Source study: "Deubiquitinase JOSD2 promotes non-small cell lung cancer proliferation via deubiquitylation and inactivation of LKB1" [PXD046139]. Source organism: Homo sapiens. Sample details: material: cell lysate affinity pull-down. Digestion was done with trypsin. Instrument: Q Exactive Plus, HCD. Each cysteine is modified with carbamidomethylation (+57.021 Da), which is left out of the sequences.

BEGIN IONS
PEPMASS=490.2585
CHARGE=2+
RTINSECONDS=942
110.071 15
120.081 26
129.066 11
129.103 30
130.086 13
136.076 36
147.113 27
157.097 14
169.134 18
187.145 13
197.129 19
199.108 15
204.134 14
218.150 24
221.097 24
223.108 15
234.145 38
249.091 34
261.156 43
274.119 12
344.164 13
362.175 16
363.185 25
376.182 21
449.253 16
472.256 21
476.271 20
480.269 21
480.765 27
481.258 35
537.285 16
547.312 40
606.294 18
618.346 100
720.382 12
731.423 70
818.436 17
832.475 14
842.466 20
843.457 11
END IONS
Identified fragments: 129.103 y1-H2O, 130.086 y1-NH3, 147.113 y1, 221.097 a2, 234.145 y2, 249.091 b2, 344.164 b3-H2O, 362.175 b3, 363.185 y3, 476.271 y4, 481.258 prec-H2O^2, 547.312 y5, 618.346 y6, 731.423 y7, 832.475 y8
Putative IDs:
  M[+15.9949]TIAALESK (confidence 0.99)
Modified residues: oxidation on M1
Elemental formula: C41H74N10O15S
Calculated mass: 978.5056 Da
Cleavages seen: 8 of 8
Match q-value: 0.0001
Protein: Myosin-14 (MYH14, Q7Z406)
Protein's organism: Homo sapiens
Observed mass: 978.502 Da